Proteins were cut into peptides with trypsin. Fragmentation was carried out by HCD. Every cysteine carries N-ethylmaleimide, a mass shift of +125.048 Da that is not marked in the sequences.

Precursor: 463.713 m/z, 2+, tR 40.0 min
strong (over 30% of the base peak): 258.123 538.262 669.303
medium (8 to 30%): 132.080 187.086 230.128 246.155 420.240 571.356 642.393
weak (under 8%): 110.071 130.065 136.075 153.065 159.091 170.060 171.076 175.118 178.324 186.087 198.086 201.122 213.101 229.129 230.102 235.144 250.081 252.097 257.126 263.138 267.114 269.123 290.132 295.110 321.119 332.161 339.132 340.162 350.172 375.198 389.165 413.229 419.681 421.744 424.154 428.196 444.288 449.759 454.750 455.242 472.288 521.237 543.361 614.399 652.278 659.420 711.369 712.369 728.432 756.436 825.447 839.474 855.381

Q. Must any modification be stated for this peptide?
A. The answer is no.

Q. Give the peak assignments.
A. y1 (175.118) | y2 (246.155) | y3 (375.198) | y4 (538.262) | y5 (669.303) | y6 (855.381) | y6^2 (428.196) | b2 (258.123) | b3 (389.165) | y2-NH3 (229.129) | y4-NH3 (521.237) | y5-NH3 (652.278) | y6-NH3^2 (419.681) | a2 (230.128) | int MY-CO (267.114) | int MY (295.110) | int MYE (424.154) | immonium Y (136.075) | immonium W (159.091)

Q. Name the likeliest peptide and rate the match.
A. {"AWMYEAR": 0.99}

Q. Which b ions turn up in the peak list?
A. b2 and b3.

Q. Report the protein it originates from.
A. Exocyst complex component SEC15 (Rt10032_c19g6239, A0A511KPC1, Rhodotorula toruloides), residues 211 to 217; the same sequence is also encoded elsewhere (other genes: 2).

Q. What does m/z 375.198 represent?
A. The m/z 375.198 peak is y3, meaning the last 3 residues (EAR), charge 1+.